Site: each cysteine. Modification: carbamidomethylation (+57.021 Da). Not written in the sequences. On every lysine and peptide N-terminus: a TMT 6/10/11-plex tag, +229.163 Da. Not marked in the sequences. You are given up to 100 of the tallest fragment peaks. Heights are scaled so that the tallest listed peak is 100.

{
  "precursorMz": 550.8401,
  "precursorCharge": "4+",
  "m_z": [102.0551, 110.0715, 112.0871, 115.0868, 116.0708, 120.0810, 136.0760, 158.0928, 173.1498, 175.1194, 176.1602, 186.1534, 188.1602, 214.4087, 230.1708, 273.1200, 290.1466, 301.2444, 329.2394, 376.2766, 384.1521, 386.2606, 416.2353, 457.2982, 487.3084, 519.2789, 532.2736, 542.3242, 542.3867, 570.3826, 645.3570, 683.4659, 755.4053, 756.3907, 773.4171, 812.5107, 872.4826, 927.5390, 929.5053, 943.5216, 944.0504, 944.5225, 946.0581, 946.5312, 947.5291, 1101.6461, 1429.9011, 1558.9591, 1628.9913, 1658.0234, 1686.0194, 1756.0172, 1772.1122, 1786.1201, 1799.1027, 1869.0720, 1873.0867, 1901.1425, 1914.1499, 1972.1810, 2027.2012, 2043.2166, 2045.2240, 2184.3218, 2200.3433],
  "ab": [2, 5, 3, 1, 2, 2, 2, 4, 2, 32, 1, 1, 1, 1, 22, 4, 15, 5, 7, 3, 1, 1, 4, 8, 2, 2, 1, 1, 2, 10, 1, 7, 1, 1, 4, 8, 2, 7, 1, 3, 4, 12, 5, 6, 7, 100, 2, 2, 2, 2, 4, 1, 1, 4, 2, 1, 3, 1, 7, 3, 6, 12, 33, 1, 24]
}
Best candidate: ADVEKAKQQLNLR 90%
PTMs: only the fixed ones
Precursor error: +0.2 ppm
Matched intensity: 24%
Bond coverage: 5 of 12
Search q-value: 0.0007
Protein's organism: Homo sapiens
Order taken from the database: A1-D2, V3-K7, N11-L12
Marked peaks: 175.1194 y1+, 416.2353 b2+, 1429.9011 b7+, 1686.0194 b9+, 1799.1027 b10+, 158.0928 y1-NH3+, 487.3084 a3+, 1658.0234 a9+, 2200.3433 parent+, 102.0551 immonium E, 112.0871 immonium R-NH3, 230.1708 cleaved tag

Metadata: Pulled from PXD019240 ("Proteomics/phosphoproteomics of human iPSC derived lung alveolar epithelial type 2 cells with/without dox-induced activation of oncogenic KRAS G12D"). Species sampled: Homo sapiens. Sample conditions: strain: iPSC line with NKX2-1 GFP and SFTPC tdTomato reporters; material: iPSC-derived alveolar epithelial type 2 cells; genotype: doxycycline-inducible KRAS G12D in AAVS1; extract: whole proteome; tmt mix: doxycycline vs vehicle. The peptides result from digestion with trypsin. MS/MS acquired on Q Exactive HF-X. These are deconvoluted peaks, so an ion of higher charge, the precursor included, can appear at its 1+ m/z.